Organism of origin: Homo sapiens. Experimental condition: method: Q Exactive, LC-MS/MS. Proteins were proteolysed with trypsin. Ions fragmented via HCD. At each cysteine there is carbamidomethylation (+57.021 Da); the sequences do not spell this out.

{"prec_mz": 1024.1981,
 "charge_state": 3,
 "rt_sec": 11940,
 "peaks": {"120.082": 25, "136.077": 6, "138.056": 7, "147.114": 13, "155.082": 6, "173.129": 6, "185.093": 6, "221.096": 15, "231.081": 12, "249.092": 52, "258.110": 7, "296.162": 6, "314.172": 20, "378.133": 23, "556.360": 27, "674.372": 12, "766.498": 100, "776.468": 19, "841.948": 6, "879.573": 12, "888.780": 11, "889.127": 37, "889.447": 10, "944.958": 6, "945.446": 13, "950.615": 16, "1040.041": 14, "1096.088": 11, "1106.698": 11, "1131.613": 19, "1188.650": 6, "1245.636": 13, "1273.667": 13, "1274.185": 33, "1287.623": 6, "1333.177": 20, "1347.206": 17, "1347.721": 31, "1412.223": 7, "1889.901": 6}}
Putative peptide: M[+15.9949]TEFGNLALIDQDAGQEDGVAIPLPGVRK (good, 90%)
Elemental formula: C133H216N36O45S
Error: +9.2 ppm
Protein: Periodic tryptophan protein 2 homolog (PWP2, Q15269)
Species: Homo sapiens
Assignments: 120.082: imm(F); 147.114: y1+; 155.082: PG internal; 185.093: b2-CH4SO+; 221.096: a2+; 231.081: b2-H2O+; 249.092: b2+; 258.110: QE internal; 378.133: b3+; 556.360: y5+; 766.498: y7+; 879.573: y8+; 950.615: y9+; 1096.088: y21++; 1106.698: y11+; 1131.613: y22++; 1273.667: y25++; 1347.206: y26++